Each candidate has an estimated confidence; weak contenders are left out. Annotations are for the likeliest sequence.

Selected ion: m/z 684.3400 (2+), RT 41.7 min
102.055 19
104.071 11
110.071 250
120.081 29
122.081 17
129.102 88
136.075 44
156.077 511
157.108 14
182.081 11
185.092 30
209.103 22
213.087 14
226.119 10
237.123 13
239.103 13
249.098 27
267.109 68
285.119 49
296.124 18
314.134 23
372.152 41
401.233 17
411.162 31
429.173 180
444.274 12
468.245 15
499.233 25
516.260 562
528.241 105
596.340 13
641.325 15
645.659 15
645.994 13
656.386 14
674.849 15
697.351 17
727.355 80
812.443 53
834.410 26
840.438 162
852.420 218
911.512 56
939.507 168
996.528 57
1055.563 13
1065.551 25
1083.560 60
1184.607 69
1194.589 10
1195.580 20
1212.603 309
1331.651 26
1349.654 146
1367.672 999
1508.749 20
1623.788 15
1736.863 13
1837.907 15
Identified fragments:
  156.077 y1
  285.119 y2
  372.152 y3
  429.173 y4
  528.241 y5
  641.325 y6
  852.420 y8
  401.233 b3
  516.260 b4
  727.355 b6
  840.438 b7
  939.507 b8
  996.528 b9
  1083.560 b10
  1212.603 b11
  267.109 y2-H2O
  411.162 y4-H2O
  834.410 y8-H2O
  499.233 b4-NH3
  1065.551 b10-H2O
  1194.589 b11-H2O
  1195.580 b11-NH3
  812.443 a7
  911.512 a8
  1055.563 a10
  1184.607 a11
  1367.672 precursor
  185.092 DP-CO internal
  213.087 DP internal
  102.055 Imm-E
  110.071 Imm-H
Hits: {"RIMDPNIVGSEH": "99%"}
Modifications: none; Elemental formula: C57H94N18O19S; Error: -0.6 ppm; Explained intensity: 86%; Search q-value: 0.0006; Protein: ATP synthase F(1) complex subunit beta, mitochondrial (ATP5F1B, P06576); Location: 406-417; Precursor neutral mass: 1366.665 Da

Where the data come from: Species in the dataset: Homo sapiens and Human immunodeficiency virus 1. The sample: strain: CD4.221-C*12:02; material: B lymphoblastoid cells; treatment: HIV-1 NL4-3 PolV472A infection; genotype: virus Pol V472A mutant; time: 3 days post infection; extract: HLA class I peptides (W6/32 immunoprecipitation); fraction: odd fraction pool. The peptides under study were measured in the absence of a protease digestion step. The experiment used Q Exactive HF as its mass spectrometer.